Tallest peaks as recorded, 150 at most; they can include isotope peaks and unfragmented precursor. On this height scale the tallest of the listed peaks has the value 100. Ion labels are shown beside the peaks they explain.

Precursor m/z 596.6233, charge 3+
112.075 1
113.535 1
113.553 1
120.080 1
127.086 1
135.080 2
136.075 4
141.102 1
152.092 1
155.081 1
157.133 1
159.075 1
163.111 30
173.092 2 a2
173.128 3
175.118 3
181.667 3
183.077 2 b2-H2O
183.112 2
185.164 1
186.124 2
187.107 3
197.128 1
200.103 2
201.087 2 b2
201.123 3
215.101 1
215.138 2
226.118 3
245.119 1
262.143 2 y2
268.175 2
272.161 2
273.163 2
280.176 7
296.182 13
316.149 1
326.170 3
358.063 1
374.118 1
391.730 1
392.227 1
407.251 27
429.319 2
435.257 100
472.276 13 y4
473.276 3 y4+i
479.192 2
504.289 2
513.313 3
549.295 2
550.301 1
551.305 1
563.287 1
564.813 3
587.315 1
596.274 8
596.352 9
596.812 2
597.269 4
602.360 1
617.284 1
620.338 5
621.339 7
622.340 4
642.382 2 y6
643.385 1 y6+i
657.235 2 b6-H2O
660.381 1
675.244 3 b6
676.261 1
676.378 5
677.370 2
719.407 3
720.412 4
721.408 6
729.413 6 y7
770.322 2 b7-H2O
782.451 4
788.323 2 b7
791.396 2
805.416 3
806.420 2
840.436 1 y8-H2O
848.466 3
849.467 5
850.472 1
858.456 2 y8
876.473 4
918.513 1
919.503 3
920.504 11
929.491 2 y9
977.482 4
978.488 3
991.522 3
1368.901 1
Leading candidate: EATDEELAAESGIPIDK
Chance of being right: 0.90
Lower-ranked matches: none
Molecular formula: C75H122N18O32
Mass error: +0.5 ppm
Matched intensity: 11%
Backbone bonds with an ion: 9 of 16
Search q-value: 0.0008
From protein: RNA polymerase sigma factor SigB (sigB, P9WGI5)
Organism: Mycobacterium tuberculosis
Precursor neutral mass: 1786.848 Da
Order not shown by the fragments: E1-A2, T3-E6, G12-I13, P14-I15, D16-K17

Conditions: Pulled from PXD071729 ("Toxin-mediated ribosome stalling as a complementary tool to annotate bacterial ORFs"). Source organism: Mycobacterium tuberculosis H37Rv. The protease here was trypsin. The mass spectrometer used for acquisition was Orbitrap Eclipse.